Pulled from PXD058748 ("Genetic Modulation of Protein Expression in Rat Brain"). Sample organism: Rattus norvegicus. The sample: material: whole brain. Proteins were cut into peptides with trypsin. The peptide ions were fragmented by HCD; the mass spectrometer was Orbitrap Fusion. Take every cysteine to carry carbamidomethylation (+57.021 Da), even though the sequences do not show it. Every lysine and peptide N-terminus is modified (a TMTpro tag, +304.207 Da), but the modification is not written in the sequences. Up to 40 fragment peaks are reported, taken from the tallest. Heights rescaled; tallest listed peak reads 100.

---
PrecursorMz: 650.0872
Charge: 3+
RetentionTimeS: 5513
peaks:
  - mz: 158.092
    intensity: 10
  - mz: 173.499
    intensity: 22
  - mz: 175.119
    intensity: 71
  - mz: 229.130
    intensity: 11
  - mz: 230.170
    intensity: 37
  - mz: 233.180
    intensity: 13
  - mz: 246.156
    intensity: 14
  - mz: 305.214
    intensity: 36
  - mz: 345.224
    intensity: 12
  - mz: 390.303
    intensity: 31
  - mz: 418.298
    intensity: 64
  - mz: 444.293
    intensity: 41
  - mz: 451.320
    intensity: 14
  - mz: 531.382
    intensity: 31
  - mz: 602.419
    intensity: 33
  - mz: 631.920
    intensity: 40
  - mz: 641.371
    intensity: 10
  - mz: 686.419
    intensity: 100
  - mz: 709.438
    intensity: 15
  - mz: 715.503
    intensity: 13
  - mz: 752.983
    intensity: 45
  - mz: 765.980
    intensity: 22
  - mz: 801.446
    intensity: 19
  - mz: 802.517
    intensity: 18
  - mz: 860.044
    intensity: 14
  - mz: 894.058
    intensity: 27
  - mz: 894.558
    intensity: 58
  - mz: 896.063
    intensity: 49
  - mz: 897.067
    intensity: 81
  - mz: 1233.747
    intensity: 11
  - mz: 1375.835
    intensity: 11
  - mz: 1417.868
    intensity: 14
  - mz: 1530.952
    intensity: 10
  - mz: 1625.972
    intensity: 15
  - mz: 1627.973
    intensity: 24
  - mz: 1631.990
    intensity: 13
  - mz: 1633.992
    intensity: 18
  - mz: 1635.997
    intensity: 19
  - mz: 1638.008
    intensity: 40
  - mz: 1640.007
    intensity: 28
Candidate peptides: {"IIAIKDLEVVAR": "very high"}
Modifications: only the fixed ones; Molecular formula: C77[13C]14H160N18[15N]4O23; Theoretical neutral mass: 1947.2378 Da; Explained intensity: 57%; Backbone bonds with an ion: 10 of 11; Neutral mass: 1947.240 Da; Residues whose order the peaks leave open: L7-E8
Interpreted peaks: 686.419 = y6 | 175.119 = y1 | 418.298 = b1 | 752.983 = b8(2+) | 444.293 = y4 | 631.920 = b6(2+) | 305.214 = cleaved tag | 602.419 = b3 | 390.303 = a1 | 531.382 = b2 | 765.980 = y11(2+) | 801.446 = y7 | 802.517 = b9(2+) | 709.438 = y10(2+) | 246.156 = y2 | 1417.868 = y10 | 715.503 = b4 | 345.224 = y3 | 1233.747 = y8 | 229.130 = y2-NH3 | 1530.952 = y11 | 158.092 = y1-NH3